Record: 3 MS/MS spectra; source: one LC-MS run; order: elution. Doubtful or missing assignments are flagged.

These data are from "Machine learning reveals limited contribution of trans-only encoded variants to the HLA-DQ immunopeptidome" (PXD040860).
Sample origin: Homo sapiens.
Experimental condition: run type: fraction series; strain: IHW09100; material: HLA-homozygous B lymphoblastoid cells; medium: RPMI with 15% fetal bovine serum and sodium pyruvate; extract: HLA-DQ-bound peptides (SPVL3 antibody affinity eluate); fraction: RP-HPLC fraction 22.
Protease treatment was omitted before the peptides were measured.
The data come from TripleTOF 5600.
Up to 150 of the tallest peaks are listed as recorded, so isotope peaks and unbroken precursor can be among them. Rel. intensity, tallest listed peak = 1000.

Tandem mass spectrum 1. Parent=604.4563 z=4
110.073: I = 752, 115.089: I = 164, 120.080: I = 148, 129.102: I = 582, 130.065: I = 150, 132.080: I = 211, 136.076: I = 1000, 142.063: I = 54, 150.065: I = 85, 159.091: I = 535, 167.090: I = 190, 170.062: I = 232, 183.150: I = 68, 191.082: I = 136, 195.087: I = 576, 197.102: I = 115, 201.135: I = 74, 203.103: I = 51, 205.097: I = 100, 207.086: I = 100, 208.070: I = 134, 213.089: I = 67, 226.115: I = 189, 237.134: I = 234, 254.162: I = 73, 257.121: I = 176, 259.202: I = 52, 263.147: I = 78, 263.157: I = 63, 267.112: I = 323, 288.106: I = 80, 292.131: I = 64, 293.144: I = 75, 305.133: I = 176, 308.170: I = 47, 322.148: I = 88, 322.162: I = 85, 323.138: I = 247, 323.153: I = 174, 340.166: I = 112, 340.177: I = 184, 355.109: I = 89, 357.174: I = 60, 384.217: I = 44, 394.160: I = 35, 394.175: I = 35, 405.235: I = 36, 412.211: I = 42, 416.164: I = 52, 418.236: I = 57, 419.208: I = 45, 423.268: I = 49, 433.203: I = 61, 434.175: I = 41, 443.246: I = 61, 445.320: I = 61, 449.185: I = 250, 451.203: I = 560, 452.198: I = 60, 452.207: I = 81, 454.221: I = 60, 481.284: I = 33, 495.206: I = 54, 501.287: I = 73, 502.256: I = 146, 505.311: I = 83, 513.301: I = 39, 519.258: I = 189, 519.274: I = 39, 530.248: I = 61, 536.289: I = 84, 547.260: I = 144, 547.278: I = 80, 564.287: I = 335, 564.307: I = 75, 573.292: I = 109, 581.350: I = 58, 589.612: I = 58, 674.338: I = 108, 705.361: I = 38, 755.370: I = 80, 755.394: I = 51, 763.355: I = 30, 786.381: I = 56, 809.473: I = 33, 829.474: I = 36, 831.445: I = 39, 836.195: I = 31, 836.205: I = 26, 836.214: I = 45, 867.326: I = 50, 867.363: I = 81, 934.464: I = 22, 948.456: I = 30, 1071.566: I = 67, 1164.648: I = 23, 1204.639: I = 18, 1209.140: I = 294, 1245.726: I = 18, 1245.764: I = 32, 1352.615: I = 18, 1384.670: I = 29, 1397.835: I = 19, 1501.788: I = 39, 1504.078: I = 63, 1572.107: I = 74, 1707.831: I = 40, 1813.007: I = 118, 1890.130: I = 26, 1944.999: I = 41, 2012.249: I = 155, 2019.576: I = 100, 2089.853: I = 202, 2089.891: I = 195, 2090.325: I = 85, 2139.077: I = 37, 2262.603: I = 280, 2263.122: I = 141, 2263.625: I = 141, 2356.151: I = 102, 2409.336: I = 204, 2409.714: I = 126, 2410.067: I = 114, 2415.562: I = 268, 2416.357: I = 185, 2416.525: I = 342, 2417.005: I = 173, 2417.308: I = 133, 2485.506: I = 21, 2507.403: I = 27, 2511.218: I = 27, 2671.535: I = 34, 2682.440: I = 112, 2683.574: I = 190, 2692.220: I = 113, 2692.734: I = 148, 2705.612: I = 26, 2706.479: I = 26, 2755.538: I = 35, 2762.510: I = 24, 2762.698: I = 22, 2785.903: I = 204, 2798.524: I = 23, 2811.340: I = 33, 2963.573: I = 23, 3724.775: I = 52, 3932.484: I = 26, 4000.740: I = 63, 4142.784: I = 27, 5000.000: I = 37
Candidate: unassigned
Measured neutral mass: 2413.796 Da

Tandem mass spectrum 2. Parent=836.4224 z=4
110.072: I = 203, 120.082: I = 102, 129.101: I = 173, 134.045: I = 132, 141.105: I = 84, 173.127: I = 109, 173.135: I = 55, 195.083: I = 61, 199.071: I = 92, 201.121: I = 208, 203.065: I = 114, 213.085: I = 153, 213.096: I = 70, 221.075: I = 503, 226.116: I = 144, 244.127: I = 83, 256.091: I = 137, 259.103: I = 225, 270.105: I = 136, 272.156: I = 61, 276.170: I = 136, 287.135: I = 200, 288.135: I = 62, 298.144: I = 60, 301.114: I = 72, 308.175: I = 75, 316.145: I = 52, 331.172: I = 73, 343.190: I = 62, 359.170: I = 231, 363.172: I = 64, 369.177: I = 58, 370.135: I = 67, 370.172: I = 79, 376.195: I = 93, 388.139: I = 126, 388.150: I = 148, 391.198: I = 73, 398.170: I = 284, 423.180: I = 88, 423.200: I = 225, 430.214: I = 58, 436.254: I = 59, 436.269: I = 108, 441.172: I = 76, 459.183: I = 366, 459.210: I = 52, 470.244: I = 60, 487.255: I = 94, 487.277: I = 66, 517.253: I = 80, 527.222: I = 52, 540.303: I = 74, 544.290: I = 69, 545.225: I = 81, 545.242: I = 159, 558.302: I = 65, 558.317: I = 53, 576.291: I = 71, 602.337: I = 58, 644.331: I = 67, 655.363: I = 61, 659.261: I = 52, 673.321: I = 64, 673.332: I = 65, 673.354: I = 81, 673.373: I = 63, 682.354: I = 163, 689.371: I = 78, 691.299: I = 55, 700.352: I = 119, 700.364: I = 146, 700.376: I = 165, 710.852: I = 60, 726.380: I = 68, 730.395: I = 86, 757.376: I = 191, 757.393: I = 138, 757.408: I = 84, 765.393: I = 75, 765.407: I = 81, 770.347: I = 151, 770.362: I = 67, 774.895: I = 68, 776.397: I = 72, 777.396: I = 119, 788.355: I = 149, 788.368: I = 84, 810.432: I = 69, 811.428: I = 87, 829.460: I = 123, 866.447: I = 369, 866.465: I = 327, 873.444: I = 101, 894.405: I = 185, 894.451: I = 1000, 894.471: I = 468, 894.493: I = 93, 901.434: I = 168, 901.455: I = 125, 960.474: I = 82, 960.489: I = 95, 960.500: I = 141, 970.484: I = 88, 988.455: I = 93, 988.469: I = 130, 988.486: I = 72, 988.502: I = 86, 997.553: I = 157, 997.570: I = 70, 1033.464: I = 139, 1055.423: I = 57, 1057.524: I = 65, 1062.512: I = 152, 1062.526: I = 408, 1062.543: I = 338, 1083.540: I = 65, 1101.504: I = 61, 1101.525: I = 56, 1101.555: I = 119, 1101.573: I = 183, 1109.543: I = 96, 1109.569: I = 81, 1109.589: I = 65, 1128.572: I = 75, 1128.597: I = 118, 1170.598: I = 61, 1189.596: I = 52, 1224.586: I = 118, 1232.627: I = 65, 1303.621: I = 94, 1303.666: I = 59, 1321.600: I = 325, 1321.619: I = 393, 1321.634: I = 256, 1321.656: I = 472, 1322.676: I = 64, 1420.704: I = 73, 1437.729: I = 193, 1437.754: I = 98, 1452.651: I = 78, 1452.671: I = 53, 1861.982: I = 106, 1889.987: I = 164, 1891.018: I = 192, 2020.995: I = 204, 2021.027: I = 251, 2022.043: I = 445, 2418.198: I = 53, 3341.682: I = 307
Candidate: unassigned
Measured neutral mass: 3341.660 Da

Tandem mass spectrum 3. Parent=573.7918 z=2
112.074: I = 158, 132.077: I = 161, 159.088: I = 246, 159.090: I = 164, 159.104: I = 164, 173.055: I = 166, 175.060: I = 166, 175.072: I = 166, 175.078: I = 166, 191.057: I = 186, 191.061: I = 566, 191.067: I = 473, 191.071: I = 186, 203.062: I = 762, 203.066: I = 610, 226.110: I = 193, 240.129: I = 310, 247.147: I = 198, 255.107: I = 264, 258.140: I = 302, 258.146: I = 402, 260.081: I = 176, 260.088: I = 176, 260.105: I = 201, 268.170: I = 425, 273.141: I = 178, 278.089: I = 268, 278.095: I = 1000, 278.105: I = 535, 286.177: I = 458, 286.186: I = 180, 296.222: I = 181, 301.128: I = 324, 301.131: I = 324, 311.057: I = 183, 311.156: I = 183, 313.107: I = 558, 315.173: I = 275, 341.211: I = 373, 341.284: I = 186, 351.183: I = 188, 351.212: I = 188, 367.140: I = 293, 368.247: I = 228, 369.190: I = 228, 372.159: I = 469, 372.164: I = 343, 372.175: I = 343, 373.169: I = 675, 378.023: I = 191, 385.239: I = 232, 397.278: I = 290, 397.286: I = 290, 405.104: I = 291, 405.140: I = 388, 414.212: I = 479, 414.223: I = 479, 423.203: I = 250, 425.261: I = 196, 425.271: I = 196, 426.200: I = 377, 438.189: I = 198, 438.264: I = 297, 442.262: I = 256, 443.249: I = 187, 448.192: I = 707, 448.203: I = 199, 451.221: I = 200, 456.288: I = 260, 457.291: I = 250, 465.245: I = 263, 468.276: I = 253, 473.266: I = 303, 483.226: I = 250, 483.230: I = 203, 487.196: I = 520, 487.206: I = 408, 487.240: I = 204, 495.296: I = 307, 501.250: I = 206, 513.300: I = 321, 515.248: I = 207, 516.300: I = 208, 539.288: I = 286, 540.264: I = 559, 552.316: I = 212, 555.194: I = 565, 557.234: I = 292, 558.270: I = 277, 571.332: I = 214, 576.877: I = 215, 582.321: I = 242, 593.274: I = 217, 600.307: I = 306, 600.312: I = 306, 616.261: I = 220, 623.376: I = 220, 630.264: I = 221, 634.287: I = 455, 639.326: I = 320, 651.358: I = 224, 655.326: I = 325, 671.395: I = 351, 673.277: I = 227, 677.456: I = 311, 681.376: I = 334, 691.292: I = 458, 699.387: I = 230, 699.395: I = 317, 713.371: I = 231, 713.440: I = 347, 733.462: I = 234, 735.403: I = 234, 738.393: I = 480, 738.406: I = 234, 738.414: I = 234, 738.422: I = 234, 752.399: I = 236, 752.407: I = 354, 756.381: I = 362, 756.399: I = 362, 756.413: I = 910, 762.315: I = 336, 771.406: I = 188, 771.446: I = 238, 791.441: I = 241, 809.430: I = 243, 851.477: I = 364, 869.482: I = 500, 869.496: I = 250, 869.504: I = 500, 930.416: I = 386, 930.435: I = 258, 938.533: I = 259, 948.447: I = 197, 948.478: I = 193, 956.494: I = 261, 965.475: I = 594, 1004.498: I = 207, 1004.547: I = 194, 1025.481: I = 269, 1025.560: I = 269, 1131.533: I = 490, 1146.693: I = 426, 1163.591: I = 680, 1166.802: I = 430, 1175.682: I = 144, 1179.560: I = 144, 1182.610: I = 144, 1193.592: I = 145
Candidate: VVSVAGWGISDG
Estimated probability: 0.95
Could also be: -
Mods: none
Calculated mass: 1145.5717 Da
Precursor mass error: -2.3 ppm
Bonds covered: 9 of 11
Measured neutral mass: 1145.569 Da
Stretches of unproven order: D11-G12
What each peak is: 191.067 y2, 278.095 y3, 448.192 y5, 634.287 y6, 691.292 y7, 762.315 y8, 948.447 y10, 286.177 b3, 385.239 b4, 456.288 b5, 513.300 b6, 699.387 b7, 756.399 b8, 869.482 b9, 956.494 b10, 173.055 y2-H2O, 260.088 y3-H2O, 373.169 y4-H2O, 616.261 y6-H2O, 673.277 y7-H2O, 930.435 y10-H2O, 268.170 b3-H2O, 438.264 b5-H2O, 495.296 b6-H2O, 681.376 b7-H2O, 738.393 b8-H2O, 851.477 b9-H2O, 938.533 b10-H2O, 240.129 int. SVA-H2O, 258.146 int. SVA, 301.128 int. GWG, 372.164 int. AGWG, 414.212 int. VAGW, 159.090 immonium W